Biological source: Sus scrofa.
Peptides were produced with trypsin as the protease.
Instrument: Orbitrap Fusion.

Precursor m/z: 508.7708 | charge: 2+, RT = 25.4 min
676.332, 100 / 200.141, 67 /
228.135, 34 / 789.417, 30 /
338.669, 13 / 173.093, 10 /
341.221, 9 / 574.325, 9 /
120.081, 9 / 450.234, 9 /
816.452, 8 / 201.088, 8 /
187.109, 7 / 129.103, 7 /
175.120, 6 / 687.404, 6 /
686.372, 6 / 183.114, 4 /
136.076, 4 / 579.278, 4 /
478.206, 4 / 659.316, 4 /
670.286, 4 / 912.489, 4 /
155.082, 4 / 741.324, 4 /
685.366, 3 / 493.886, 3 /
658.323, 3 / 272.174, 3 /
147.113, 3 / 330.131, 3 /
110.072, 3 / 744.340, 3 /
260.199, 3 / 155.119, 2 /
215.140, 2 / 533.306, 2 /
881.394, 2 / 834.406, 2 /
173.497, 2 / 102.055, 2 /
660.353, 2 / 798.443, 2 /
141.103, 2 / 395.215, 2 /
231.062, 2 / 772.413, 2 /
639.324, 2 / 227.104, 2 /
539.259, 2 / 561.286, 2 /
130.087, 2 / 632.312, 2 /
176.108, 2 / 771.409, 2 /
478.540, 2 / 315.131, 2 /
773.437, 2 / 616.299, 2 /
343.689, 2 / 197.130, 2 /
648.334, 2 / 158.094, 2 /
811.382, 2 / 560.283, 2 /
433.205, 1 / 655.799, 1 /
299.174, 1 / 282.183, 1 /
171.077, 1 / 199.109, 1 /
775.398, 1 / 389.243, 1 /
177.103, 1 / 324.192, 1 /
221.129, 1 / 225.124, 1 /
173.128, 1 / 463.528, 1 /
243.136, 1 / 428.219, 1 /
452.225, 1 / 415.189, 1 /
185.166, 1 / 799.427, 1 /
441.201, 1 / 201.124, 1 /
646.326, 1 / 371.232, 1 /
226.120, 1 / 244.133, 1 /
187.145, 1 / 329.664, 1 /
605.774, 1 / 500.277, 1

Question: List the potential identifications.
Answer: NIIPETSSR (confidence 98%)

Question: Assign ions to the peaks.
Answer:
| m/z | ion |
|---|---|
| 102.055 | E immonium |
| 158.094 | y1-NH3 |
| 175.120 | y1 |
| 199.109 | internal-PE-CO |
| 200.141 | a2 |
| 227.104 | internal-PE |
| 228.135 | b2 |
| 324.192 | b3-NH3 |
| 329.664 | y6-H2O++ |
| 338.669 | y6++ |
| 341.221 | b3 |
| 395.215 | y7++ |
| 415.189 | internal-PETS |
| 433.205 | y4-NH3 |
| 450.234 | y4 |
| 579.278 | y5 |
| 658.323 | y6-H2O |
| 676.332 | y6 |
| 771.409 | y7-H2O |
| 789.417 | y7 |

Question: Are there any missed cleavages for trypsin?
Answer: It has none.